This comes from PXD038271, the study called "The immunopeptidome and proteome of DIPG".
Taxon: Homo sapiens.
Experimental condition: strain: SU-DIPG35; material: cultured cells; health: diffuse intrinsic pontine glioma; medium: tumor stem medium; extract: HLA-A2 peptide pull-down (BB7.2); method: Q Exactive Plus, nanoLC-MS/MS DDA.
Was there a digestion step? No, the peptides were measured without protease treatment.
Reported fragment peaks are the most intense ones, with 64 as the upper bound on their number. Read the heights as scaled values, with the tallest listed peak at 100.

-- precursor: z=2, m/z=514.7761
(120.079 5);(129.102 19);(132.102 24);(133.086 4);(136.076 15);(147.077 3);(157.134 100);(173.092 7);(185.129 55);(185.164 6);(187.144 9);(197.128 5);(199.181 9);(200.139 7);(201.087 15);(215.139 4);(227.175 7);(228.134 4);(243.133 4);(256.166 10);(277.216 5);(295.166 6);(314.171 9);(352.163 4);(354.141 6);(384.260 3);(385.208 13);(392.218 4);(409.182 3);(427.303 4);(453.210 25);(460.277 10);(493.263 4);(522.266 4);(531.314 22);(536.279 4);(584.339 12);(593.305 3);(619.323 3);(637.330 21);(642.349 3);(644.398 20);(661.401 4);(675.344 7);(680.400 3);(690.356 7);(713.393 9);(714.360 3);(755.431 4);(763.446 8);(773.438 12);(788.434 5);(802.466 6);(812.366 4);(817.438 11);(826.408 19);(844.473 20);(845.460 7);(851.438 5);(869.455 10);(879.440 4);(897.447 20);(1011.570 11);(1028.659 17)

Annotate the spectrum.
{"157.13": "a2+", "185.13": "b2+", "453.21": "VDHT internal", "132.10": "y1+", "637.33": "b6+", "897.45": "b8+", "826.41": "y7-H2O+", "136.08": "immonium Y", "869.46": "a8+", "295.17": "y2+", "354.14": "DHT internal", "392.22": "y3+", "536.28": "b5+", "352.16": "VDH internal", "879.44": "b8-H2O+", "493.26": "y4+", "619.32": "b6-H2O+"}

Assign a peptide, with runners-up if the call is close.
ALVDHTPYL
Conf.: 0.99
Apparently also in the isolation window: ALAEIAKAEL, charge 2, m/z 514.80; its peaks: b3+ 256.17, b4+ 385.21, y4+ 460.28, y5+ 531.31, y6+ 644.40, y7+ 773.44, y8+ 844.47